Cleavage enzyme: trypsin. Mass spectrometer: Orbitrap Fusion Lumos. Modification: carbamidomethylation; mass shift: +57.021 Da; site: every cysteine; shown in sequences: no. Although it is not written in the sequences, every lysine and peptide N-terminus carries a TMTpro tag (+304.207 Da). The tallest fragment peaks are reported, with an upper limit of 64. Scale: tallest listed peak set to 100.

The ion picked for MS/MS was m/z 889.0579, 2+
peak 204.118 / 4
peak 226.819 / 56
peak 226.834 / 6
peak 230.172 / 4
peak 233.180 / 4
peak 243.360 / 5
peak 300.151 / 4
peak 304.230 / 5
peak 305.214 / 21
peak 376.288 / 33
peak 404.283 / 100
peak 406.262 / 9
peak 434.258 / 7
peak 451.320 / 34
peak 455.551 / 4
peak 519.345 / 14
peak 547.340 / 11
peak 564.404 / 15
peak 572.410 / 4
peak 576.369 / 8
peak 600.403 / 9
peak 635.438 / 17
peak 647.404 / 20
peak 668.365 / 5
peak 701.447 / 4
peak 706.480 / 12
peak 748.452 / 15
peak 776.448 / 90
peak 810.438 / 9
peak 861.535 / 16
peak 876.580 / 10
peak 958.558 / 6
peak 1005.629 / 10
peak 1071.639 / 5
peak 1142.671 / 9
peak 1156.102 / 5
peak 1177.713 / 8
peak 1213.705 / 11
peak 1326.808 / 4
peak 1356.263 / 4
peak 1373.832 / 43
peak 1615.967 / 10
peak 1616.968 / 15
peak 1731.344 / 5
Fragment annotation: 451.320 y1 | 564.404 y2 | 635.438 y3 | 706.480 y4 | 876.580 y6 | 1005.629 y7 | 1177.713 y9 | 1373.832 y11 | 404.283 b1 | 600.403 b3 | 701.447 b4 | 958.558 b7 | 1071.639 b8 | 1142.671 b9 | 1213.705 b10 | 1326.808 b11 | 376.288 a1 | 572.410 a3 | 305.214 cleaved tag
Sequence: VPVTAEGLAAIK
Match confidence: almost certain
Modifications: only the fixed ones
Monoisotopic mass: 1776.1006 Da
Precursor mass error: +0.4 ppm
Explained intensity: 51%
Bonds covered: 10 of 11
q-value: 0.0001